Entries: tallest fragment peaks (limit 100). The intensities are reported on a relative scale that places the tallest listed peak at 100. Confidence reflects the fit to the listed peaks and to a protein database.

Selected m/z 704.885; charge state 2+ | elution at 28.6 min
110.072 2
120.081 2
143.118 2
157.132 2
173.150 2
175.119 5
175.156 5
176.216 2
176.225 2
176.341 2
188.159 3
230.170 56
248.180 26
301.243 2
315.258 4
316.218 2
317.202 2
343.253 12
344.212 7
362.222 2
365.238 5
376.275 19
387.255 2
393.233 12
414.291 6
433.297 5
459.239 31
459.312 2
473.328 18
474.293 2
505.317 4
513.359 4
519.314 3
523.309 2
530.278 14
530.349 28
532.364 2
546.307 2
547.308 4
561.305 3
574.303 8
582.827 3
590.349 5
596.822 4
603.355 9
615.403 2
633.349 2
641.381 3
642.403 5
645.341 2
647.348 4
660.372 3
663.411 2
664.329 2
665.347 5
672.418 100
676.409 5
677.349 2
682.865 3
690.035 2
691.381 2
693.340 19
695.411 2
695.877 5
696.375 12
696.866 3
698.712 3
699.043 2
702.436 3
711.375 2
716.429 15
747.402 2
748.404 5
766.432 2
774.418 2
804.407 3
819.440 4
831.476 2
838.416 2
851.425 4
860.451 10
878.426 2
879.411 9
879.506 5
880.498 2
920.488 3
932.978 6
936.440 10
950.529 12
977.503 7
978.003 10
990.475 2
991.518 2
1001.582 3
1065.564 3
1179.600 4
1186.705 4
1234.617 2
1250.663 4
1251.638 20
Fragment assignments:
376.275 y(1)
473.328 y(2)
530.349 y(3)
716.429 y(4)
950.529 y(6)
1065.564 y(7)
344.212 b(1)
459.239 b(2)
530.278 b(3)
693.340 b(4)
879.411 b(5)
936.440 b(6)
316.218 a(1)
665.347 a(4)
851.425 a(5)
695.877 precursor-H2O(2+)
696.375 precursor-NH3(2+)
230.170 whole tag
Match: [+229.1629]-NDAYWGPK[+229.1629] [99%]
PTMs: a TMT 6/10/11-plex tag on the N-terminus and a TMT 6/10/11-plex tag on K8 | Molecular formula: C60[13C]8H99N13[15N]2O17 | Calculated mass: 1407.7552 Da | Explained intensity: 39% | Bonds covered: 7 of 7 | Order taken from the database: none
Further peaks fit a co-eluting peptide: [+229.1629]-IAVESM[+15.9949]VGK[+229.1629], 2+, precursor 704.42. Ions: b(2) 414.291, y(2) 433.297, b(3) 513.359, y(3) 532.364, b(4) 642.403, y(5) 766.432

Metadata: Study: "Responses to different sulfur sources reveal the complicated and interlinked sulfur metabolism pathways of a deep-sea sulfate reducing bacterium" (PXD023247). The sample derives from Oceanidesulfovibrio marinus. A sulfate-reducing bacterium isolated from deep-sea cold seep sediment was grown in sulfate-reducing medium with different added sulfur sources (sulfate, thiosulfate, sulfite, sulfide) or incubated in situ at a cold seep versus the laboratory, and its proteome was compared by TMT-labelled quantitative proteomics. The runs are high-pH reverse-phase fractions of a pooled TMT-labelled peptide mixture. Sample details: run type: fraction series; strain: CS1; material: cells. The proteins underwent trypsin digestion. Precursors were fragmented using HCD; instrument: Q Exactive Plus.